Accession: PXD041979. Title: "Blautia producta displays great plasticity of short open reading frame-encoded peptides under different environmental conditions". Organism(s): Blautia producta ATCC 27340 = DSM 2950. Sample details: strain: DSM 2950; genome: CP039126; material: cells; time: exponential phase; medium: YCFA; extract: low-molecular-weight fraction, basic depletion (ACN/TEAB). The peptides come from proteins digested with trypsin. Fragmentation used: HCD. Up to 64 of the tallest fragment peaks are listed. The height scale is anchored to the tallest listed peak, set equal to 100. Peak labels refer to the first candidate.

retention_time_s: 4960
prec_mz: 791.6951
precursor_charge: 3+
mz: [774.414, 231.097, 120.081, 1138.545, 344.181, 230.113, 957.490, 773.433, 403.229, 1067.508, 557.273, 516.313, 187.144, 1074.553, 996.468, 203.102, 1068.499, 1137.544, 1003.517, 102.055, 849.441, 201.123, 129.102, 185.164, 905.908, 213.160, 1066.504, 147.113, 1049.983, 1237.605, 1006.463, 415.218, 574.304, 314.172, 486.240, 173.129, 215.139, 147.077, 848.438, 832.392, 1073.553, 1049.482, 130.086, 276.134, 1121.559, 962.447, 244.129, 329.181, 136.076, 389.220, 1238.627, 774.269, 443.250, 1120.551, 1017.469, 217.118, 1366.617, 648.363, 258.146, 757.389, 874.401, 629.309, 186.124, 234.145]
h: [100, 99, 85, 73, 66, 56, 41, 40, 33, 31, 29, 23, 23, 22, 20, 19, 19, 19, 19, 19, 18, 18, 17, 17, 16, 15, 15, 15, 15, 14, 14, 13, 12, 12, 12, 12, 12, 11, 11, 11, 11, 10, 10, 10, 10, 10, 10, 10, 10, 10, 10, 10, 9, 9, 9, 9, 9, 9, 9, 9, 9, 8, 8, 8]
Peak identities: {"120.081": "immonium F", "957.490": "y8", "102.055": "immonium E", "129.102": "y1-H2O", "905.908": "y15++", "147.113": "y1", "1049.983": "b19++ isotope", "832.392": "y14++", "1049.482": "b19++", "130.086": "y1-NH3", "276.134": "b3", "1121.559": "y9 isotope", "962.447": "y16++", "136.076": "immonium Y", "1120.551": "y9", "258.146": "y2-H2O", "629.309": "y10++"}
Proposed peptides:
* AGFSSIM(ox)FDGSHYPIEENVEK (strong, 90%)
Elemental formula: C105H153N25O36S; Monoisotopic mass: 2372.0631 Da; Precursor mass error: +0.2 ppm; Intensity explained: 23%; Bonds covered: 9 of 20; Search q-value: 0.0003; Taxon: Blautia producta; Precursor neutral mass: 2372.063 Da; Stretches of unproven order: A1-F3, F8-S11, P14-V19
Probably mixed in: TELVAAM(ox)AEATELSK (2+, m/z 790.40): b2 231.097, y2 234.145, b3 344.181, b4 443.250, y8 848.438, y10 1066.504, y11 1137.544